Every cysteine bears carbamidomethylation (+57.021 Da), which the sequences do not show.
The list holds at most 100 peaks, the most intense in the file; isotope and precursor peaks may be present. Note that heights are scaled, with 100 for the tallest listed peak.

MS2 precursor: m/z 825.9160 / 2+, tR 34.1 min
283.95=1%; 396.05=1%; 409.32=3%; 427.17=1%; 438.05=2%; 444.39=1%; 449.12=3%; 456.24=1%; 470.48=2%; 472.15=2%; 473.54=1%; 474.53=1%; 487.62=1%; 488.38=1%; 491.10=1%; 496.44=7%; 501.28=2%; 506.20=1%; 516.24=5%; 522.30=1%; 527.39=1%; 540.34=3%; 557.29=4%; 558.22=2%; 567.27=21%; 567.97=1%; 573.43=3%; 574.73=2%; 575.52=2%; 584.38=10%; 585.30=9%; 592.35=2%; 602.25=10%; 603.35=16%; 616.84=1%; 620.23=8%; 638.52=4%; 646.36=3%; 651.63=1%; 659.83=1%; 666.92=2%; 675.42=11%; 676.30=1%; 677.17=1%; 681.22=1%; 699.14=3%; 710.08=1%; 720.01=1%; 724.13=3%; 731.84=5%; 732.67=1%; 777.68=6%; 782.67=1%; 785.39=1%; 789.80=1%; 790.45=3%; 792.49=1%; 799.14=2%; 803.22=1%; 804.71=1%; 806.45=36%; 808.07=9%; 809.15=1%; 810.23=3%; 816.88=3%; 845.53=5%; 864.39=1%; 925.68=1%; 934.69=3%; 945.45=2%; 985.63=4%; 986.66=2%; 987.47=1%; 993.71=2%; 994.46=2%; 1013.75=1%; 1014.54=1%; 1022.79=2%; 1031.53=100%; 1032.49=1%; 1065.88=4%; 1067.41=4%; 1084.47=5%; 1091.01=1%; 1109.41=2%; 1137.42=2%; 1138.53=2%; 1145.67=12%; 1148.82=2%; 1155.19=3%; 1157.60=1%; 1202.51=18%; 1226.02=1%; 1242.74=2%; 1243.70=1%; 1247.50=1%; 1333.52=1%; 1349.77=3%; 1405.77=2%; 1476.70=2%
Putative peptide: STIFGNPQPAAASYAR [confident, 99%]
Modified residues: none; Molecular formula: C73H111N21O23; Calculated mass: 1649.8162 Da; Precursor mass error: +0.8 ppm; Intensity explained: 67%; Backbone bonds with an ion: 12 of 15; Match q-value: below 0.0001; Observed mass: 1649.817 Da; Stretches of unproven order: S1-T2, P9-A10, A15-R16
Fragment assignments: 409.32: y3; 449.12: b4; 496.44: y4; 516.24: y10++; 567.27: y5; 573.43: y11++; 602.25: b6-H2O; 603.35: b6-NH3; 620.23: b6; 638.52: y6; 675.42: y13++; 731.84: y14++; 806.45: y8; 816.88: precursor-H2O++; 845.53: b8; 934.69: y9; 985.63: a10; 1031.53: y10; 1032.49: y10 iso1; 1067.41: b11-NH3; 1084.47: b11; 1145.67: y11; 1202.51: y12; 1242.74: b13; 1243.70: b13 iso1; 1349.77: y13; 1405.77: b14

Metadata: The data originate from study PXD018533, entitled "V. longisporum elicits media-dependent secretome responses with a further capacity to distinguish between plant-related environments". The sample is from Verticillium longisporum. Sample conditions: strain: Vl43; material: culture supernatant (exoproteome); medium: simulated xylem medium; time: 4 days in test medium after 4 days pre-culture. Cleaved with trypsin. Mass spectrometer LTQ Orbitrap Velos, fragmentation CID. Fragments were measured at unit resolution, so match them within 0.5 m/z.